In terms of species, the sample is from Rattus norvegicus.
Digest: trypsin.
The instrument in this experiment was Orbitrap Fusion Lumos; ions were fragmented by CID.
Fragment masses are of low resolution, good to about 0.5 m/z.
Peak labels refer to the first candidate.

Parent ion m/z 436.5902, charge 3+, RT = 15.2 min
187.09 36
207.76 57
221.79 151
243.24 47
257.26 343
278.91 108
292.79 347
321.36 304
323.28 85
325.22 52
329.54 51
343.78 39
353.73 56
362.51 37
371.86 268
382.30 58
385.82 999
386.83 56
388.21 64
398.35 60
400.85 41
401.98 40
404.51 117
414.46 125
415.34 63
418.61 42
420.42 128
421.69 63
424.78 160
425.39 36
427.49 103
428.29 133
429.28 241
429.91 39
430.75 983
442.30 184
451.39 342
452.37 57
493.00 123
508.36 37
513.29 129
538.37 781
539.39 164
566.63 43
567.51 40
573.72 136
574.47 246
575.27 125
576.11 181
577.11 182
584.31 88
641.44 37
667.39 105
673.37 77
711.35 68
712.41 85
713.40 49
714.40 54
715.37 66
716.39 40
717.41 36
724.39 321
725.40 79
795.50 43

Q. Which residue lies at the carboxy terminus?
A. Lysine [K].

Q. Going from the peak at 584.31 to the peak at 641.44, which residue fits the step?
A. Between the peaks lies a gap of 57.13, matching glycine (G), for which the residue mass is 57.02.

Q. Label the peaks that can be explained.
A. 221.79 = b1 2+, 257.26 = b2 2+, 292.79 = b3 2+, 321.36 = b4 2+, 385.82 = b5 2+, 398.35 = y5 2+, 420.42 = b6-H2O 2+, 424.78 = y6-H2O 2+, 429.28 = b6 2+, 430.75 = precursor-H2O 3+, 442.30 = b1, 451.39 = y1, 452.37 = y1 M+1, 513.29 = b2, 538.37 = y2, 539.39 = y2 M+1, 584.31 = b3, 641.44 = b4, 667.39 = y3, 724.39 = y4, 725.40 = y4 M+1, 795.50 = y5

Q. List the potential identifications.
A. (tmtpro)-HAAGESK(tmtpro) (near certain, 99%)

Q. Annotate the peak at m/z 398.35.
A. The ion y5 2+ gives the peak at m/z 398.35; it corresponds to the last 5 residues (AGESK), charge 2+.

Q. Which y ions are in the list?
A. y1, y2, y3, y4 and y5.

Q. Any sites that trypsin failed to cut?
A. Count: 0.